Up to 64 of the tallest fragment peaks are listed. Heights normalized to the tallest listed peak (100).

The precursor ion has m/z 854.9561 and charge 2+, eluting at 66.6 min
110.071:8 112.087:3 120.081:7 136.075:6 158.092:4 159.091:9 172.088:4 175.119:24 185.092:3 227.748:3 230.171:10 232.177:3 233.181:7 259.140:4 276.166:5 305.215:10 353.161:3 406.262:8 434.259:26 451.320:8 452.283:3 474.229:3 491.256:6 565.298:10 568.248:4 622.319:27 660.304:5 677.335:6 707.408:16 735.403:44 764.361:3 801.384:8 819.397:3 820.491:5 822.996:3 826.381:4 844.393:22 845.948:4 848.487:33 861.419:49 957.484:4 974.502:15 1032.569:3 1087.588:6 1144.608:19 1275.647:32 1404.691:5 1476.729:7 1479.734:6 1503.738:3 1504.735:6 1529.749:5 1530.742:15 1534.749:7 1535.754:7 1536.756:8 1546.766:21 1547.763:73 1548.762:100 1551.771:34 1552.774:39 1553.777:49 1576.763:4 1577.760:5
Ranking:
- (+304.21)-EMGIIPSWGGTTR | high
Elemental formula: C69[13C]7H122N18[15N]2O22S | Share of listed intensity explained: 42% | Protein: Ethylmalonyl-CoA decarboxylase (ECHDC1, Q9NTX5) | Neutral mass: 1707.898 Da | Order not shown by the fragments: G9-T11
Marked peaks:
861.419  y8
735.403  b4
848.487  b5
622.319  b3
434.259  b1
175.119  y1
844.393  y8-NH3
1144.608  y11
707.408  a4
974.502  y9
565.298  b2
305.215  whole tag
159.091  immonium W
406.262  a1
677.335  y6
491.256  y5
1087.588  y10
820.491  a5
276.166  y2
660.304  y6-NH3
845.948  p-H2O++
158.092  y1-NH3
259.140  y2-NH3
957.484  y9-NH3
474.229  y5-NH3
1032.569  b7
764.361  y7
112.087  immonium R-NH3
185.092  internal-PS

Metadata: Sample source (organism): Homo sapiens. Recorded for this sample: material: cells. The proteins underwent trypsin digestion. The experiment used HCD for fragmentation.